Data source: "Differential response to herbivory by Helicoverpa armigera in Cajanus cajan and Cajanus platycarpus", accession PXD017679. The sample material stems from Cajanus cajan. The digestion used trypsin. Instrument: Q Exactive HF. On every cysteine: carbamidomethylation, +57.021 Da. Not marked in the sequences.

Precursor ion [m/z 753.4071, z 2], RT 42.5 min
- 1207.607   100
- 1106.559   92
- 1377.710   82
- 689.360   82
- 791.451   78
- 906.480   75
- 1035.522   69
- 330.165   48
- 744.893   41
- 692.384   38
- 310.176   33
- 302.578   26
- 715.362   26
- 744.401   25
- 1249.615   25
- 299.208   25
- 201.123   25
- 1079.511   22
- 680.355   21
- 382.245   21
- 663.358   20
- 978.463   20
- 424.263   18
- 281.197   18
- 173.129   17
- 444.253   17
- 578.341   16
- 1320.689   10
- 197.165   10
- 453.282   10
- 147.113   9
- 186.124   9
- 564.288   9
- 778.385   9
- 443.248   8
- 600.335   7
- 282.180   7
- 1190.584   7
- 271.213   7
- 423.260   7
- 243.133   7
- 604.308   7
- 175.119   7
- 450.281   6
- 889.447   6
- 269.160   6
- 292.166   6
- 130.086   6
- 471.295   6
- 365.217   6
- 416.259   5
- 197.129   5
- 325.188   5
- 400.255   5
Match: KGLTAEDVNGAFRK
Chance of being right: 99%
PTMs: none
Chemical formula: C65H108N20O21
Monoisotopic mass: 1504.7998 Da
Precursor mass error: -0.1 ppm
Matched intensity: 72%
Cleavages seen: 11 of 13
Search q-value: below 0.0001
Source protein: Glyceraldehyde-3-phosphate dehydrogenase (KK1_019487, A0A151TCW6)
Residues: 332-345
Order not fixed by the main ion series: G10-A11, F12-R13
Fragment ions: y11 (1207.607), y10 (1106.559), y13 (1377.710), y13++ (689.360), y7 (791.451), y8 (906.480), y9 (1035.522), precursor-NH3++ (744.893), y6 (692.384), b7 (715.362), precursor-H2O++ (744.401), b3 (299.208), b13++ (680.355), b4-H2O (382.245), b3-H2O (281.197), y5 (578.341), y12 (1320.689), b5-H2O (453.282), y1 (147.113), b2 (186.124), b6 (600.335), b3-NH3 (282.180), y11-NH3 (1190.584), a3 (271.213), y11++ (604.308), y3 (450.281), y8-NH3 (889.447), y1-NH3 (130.086), b5 (471.295), b4 (400.255)